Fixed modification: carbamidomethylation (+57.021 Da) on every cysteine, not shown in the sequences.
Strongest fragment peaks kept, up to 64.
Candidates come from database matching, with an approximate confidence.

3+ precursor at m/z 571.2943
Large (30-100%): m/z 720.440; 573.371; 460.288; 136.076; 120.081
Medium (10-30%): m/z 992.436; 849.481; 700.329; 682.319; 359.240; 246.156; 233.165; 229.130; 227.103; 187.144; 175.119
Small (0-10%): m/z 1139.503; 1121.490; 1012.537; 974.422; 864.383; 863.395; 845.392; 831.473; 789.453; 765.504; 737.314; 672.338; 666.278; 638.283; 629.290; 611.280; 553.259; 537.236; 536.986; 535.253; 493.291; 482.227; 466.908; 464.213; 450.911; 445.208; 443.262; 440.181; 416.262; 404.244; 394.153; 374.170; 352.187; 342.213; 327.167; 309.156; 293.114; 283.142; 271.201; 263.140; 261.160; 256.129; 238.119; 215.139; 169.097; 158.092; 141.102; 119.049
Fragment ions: 175.119 y1; 246.156 y2; 359.240 y3; 460.288 y4; 573.371 y5; 720.440 y6; 849.481 y7; 1012.537 y8; 169.097 b2; 327.167 b4; 553.259 b6; 700.329 b7; 863.395 b8; 992.436 b9; 1139.503 b10; 158.092 y1-NH3; 229.130 y2-NH3; 342.213 y3-NH3; 443.262 y4-NH3; 831.473 y7-H2O; 309.156 b4-H2O; 535.253 b6-H2O; 682.319 b7-H2O; 974.422 b9-H2O; 1121.490 b10-H2O; 141.102 a2; 672.338 a7; 187.144 internal IT-CO; 215.139 internal IT; 227.103 internal PE; 233.165 internal FI-CO; 238.119 internal PGT-H2O; 256.129 internal PGT; 261.160 internal FI; 293.114 internal YE; 374.170 internal PEF; 440.181 internal EFY; 482.227 internal PGTPE; 537.236 internal PEFY; 629.290 internal PGTPEF; 666.278 internal PEFYE; 120.081 Imm-F; 136.076 Imm-Y
Call: APGTPEFYEFITLAR (99%)
Modified residues: none | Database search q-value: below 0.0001 | From protein: Lipoprotein (MXAN_7039, Q1CWS1) | Residues: 877-891 | Protein's organism: Myxococcus xanthus | Stretches of unproven order: A1-P2, G3-T4, P5-E6

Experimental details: Source species: Myxococcus xanthus DK 1622. The study asks how PilY1 and four minor pilins contribute to type IVa pilus extension in Myxococcus xanthus. Label-free proteomics was used on whole-cell extracts of cells grown on CTT agar and on pull-downs of tagged PilY1.3 or PilW3 against tagged GFP controls, to find interaction partners within the pilus machine. Peptides were generated by digestion with trypsin. What were the spectra measured on? Q Exactive.